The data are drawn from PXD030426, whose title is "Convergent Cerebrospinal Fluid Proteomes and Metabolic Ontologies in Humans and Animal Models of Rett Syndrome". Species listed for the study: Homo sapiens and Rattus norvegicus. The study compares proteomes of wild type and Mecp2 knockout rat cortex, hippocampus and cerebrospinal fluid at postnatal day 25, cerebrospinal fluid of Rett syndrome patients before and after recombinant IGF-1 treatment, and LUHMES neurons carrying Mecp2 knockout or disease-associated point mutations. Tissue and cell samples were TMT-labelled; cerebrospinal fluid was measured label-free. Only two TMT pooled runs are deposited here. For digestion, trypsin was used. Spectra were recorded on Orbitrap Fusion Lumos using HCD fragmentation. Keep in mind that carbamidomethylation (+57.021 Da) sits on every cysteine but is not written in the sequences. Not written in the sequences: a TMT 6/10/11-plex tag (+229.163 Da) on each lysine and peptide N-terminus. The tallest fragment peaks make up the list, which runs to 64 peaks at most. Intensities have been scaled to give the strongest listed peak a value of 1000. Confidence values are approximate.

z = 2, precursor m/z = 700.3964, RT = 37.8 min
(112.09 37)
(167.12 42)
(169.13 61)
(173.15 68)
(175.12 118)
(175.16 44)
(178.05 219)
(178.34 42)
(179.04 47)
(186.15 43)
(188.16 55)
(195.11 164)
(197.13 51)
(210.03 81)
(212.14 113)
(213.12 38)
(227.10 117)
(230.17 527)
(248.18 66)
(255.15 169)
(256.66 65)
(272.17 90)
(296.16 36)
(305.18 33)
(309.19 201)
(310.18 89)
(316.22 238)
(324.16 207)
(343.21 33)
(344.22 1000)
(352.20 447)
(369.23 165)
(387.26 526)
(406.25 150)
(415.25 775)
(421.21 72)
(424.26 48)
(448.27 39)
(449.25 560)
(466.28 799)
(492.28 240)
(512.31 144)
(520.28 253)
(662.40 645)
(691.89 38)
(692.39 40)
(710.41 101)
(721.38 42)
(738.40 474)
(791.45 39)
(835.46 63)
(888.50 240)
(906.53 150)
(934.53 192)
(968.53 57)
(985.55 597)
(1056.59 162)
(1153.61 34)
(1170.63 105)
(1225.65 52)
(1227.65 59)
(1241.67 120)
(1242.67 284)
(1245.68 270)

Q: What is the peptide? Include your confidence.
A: NAPPEPVPPPR [99%]

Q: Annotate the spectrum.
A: 175.12 is y1, 272.17 is y2, 369.23 is y3, 466.28 is y4, 662.40 is y6, 791.45 is y7, 888.50 is y8, 985.55 is y9, 1056.59 is y10, 344.22 is b1, 415.25 is b2, 512.31 is b3, 738.40 is b5, 835.46 is b6, 934.53 is b7, 255.15 is y2-NH3, 352.20 is y3-NH3, 448.27 is y4-H2O, 449.25 is y4-NH3, 968.53 is y9-NH3, 721.38 is b5-NH3, 316.22 is a1, 387.26 is a2, 710.41 is a5, 906.53 is a7, 691.89 is parent-NH3 2+, 167.12 is int PP-CO, 169.13 is int PV-CO, 195.11 is int PP, 197.13 is int PV, 227.10 is int PE, 324.16 is int PPE, 421.21 is int PPEP, 520.28 is int PPEPV, 112.09 is Imm-R-NH3, 230.17 is intact tag, 692.39 is parent-NH3 2+ iso1